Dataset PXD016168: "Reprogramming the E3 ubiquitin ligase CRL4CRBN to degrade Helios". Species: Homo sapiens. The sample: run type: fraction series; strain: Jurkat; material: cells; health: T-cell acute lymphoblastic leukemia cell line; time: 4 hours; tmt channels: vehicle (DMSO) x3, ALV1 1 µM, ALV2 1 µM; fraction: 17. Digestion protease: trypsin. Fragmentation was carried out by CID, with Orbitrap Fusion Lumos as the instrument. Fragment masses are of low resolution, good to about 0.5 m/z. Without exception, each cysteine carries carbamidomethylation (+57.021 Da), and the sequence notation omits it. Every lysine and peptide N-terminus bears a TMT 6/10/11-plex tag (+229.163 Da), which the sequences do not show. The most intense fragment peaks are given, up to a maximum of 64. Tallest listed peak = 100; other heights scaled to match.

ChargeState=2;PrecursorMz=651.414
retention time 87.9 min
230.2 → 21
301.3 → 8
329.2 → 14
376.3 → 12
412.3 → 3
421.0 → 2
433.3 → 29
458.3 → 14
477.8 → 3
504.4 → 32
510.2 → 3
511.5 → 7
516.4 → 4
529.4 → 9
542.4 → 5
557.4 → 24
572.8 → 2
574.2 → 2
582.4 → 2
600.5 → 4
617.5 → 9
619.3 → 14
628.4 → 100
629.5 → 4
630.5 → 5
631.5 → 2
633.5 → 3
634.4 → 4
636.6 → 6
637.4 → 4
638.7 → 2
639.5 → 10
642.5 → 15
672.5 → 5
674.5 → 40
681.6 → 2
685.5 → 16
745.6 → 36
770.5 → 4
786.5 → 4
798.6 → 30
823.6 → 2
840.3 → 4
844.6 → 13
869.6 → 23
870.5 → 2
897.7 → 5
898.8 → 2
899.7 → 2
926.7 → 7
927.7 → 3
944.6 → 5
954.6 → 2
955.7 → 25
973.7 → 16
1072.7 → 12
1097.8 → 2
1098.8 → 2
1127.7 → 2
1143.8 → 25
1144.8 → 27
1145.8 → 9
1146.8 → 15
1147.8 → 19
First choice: VT(+27.99)VAGLAGK
Estimated confidence: strong, 90%
Formula: C53[13C]8H106N12[15N]2O16 | Monoisotopic mass: 1300.8120 Da | Explained intensity: 65% | Backbone bonds with an ion: 8 of 8 | Protein: Parkinson disease protein 7 (PARK7, Q99497) | Location: 33-41 | Precursor neutral mass: 1300.813 Da | Order not fixed by the main ion series: none
Fragment ions: [(301.3, "a1"), (329.2, "b1"), (376.3, "y1"), (433.3, "y2"), (458.3, "b2"), (504.4, "y3"), (529.4, "a3"), (557.4, "b3"), (617.5, "y4"), (628.4, "b4"), (629.5, "b4 13C"), (642.5, "p-H2O^2+"), (674.5, "y5"), (685.5, "b5"), (745.6, "y6"), (770.5, "a6"), (798.6, "b6"), (844.6, "y7"), (869.6, "b7"), (870.5, "b7 13C"), (926.7, "b8"), (927.7, "b8 13C"), (955.7, "y8-H2O"), (973.7, "y8")]